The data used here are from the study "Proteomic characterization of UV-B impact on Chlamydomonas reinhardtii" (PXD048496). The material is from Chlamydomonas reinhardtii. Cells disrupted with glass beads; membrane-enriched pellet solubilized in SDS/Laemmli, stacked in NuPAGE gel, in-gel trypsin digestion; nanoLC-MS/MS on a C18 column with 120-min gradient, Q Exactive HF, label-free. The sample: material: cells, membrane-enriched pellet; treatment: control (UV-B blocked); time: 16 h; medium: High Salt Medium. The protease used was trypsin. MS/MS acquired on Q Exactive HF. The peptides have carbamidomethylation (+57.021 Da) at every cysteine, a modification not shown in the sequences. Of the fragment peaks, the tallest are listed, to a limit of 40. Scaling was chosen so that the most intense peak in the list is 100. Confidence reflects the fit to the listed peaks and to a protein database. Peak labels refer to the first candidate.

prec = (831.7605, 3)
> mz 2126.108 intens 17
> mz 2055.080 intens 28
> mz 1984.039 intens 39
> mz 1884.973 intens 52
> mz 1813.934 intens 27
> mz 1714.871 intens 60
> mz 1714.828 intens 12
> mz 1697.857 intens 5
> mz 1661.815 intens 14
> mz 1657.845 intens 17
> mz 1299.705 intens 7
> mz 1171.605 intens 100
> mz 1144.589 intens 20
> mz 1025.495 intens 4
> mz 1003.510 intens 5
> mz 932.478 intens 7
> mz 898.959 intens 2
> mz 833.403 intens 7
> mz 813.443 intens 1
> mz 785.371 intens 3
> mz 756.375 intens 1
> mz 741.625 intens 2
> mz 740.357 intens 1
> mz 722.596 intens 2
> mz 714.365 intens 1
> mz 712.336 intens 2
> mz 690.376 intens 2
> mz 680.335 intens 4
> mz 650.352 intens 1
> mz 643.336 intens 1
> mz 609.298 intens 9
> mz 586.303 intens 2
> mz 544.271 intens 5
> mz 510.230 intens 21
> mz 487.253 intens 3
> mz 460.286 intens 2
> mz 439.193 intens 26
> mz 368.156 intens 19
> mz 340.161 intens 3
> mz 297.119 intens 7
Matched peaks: b4 297.119; a5 340.161; b5 368.156; b6 439.193; y5 460.286; PSSSK internal 487.253; b7 510.230; y13^2 586.303; b8 609.298; y14^2 650.352; b9 680.335; y7 690.376; y20-17^2 898.959; y10 932.478; y11 1003.510; y13 1171.605; y14 1299.705; y18 1657.845; y19 1714.871; y20 1813.934; y21 1884.973; y22 1984.039; y23 2055.080; y24 2126.108
Candidates:
1. [-17.0265]-QGAGAAAVAVGPSSSKPAAGGQTEAGGKK, 0.99
Modifications: cyclisation to pyroglutamate on the N-terminus
Molecular formula: C104H173N33O38
Error: -0.9 ppm
Matched intensity: 85%
Precursor neutral mass: 2492.260 Da